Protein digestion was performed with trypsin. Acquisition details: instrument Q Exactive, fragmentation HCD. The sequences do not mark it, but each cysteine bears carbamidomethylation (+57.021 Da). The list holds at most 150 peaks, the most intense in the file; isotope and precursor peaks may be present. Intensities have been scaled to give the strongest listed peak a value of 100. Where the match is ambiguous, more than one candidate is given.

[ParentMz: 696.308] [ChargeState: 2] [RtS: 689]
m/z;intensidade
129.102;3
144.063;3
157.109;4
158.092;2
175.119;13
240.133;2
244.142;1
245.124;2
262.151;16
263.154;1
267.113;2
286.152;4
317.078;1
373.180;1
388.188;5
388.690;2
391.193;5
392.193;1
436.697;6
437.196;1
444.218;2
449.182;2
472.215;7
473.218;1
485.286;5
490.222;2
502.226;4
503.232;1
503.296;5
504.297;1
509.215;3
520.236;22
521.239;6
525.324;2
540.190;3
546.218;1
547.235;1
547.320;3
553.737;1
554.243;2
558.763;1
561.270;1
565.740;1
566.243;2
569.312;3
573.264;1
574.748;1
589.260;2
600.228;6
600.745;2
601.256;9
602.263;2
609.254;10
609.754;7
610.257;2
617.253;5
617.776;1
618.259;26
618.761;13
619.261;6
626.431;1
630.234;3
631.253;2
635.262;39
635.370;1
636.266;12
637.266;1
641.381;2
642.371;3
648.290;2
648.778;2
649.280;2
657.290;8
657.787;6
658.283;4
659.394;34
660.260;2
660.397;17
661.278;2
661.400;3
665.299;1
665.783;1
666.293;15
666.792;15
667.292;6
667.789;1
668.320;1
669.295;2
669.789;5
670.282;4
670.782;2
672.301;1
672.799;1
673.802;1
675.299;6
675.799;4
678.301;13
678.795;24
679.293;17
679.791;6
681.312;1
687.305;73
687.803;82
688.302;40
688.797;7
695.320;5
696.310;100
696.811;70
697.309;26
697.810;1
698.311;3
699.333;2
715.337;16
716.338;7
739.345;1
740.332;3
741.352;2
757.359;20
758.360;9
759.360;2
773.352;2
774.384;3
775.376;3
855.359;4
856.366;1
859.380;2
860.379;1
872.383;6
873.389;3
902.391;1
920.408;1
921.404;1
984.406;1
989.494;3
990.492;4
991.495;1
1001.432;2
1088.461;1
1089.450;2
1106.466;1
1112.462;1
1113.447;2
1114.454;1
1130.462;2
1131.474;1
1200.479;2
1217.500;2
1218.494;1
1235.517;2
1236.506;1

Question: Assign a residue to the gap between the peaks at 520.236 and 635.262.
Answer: The spacing of 115.026 matches aspartate (D), whose residue mass is 115.027.

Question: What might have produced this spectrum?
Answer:
1. REGEERDEESR: very high

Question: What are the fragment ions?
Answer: y1-H2O = 157.109; y1-NH3 = 158.092; y1 = 175.119; y2-H2O = 244.142; y2-NH3 = 245.124; y2 = 262.151; y2 13C = 263.154; b2 = 286.152; y3-H2O = 373.180; y3 = 391.193; y3 13C = 392.193; b7^2 = 436.697; b7^2 13C = 437.196; a4 = 444.218; b4 = 472.215; b4 13C = 473.218; y4-H2O = 502.226; y4-H2O 13C = 503.232; y4 = 520.236; y4 13C = 521.239; y9^2 = 553.737; y9^2 13C = 554.243; b9^2 = 565.740; b9^2 13C = 566.243; a5 = 573.264; b10-NH3^2 = 600.745; b5 = 601.256; b5 13C = 602.263; b10^2 = 609.254; b10^2 13C = 609.754; b10^2 13C2 = 610.257; y5-H2O = 617.253; y10^2 = 618.259; y10^2 13C = 618.761; y10^2 13C2 = 619.261; y5 = 635.262; y5 13C = 636.266; y5 13C2 = 637.266; prec-H2O^2 = 687.305; prec-NH3^2 = 687.803; prec-NH3^2 13C = 688.302; prec-NH3^2 13C2 = 688.797; prec^2 = 696.310; prec^2 13C = 696.811; prec^2 13C2 = 697.309; prec^2 13C3 = 697.810; b6-H2O = 739.345; b6-NH3 = 740.332; b6 = 757.359; b6 13C = 758.360; b6 13C2 = 759.360; y6-H2O = 773.352; b7-NH3 = 855.359; b7-NH3 13C = 856.366; b7 = 872.383; b7 13C = 873.389; y7-H2O = 902.391; y7 = 920.408; y7 13C = 921.404; b8-NH3 = 984.406; b8 = 1001.432; y9-H2O = 1088.461; y9-NH3 = 1089.450; y9 = 1106.466; b9-H2O = 1112.462; b9-NH3 = 1113.447; b9-NH3 13C = 1114.454; b9 = 1130.462; b9 13C = 1131.474; b10-NH3 = 1200.479; b10 = 1217.500; b10 13C = 1218.494; y10 = 1235.517

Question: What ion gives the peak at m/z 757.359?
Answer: The signal at m/z 757.359 corresponds to b6, namely the first 6 residues (REGEER), charge 1+.